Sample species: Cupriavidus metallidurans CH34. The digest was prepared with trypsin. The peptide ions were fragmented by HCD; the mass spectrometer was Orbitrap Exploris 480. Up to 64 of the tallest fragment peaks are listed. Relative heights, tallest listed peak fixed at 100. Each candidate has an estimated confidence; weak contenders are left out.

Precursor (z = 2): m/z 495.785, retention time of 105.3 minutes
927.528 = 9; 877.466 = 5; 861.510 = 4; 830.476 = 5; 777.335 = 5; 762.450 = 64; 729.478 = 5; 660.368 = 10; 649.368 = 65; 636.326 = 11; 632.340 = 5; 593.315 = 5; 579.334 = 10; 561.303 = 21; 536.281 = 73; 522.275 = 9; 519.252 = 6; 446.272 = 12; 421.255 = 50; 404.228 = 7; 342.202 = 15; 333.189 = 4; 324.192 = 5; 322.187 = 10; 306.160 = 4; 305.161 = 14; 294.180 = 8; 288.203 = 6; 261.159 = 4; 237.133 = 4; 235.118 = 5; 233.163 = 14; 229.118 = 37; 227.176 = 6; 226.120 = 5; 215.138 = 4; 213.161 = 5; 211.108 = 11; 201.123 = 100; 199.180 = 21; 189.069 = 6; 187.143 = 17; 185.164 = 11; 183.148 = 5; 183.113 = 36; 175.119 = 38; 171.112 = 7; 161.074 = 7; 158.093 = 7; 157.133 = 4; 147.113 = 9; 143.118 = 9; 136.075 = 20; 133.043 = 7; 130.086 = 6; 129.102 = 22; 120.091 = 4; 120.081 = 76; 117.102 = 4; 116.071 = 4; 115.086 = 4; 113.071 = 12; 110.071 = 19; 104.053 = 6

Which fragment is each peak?
120.08: imm F, 158.09: y1-NH3, 175.12: y1, 185.16: int. VL-CO, 199.18: int. LL-CO, 201.12: a2, 211.11: b2-H2O, 213.16: int. VL, 227.18: int. LL, 229.12: b2, 305.16: y2-NH3, 322.19: y2, 324.19: b3-H2O, 342.20: b3, 404.23: y3-NH3, 421.26: y3, 519.25: y4-NH3, 536.28: y4, 632.34: y5-NH3, 649.37: y5, 762.45: y6, 861.51: y7

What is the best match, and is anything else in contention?
EVLLDVFR [99%]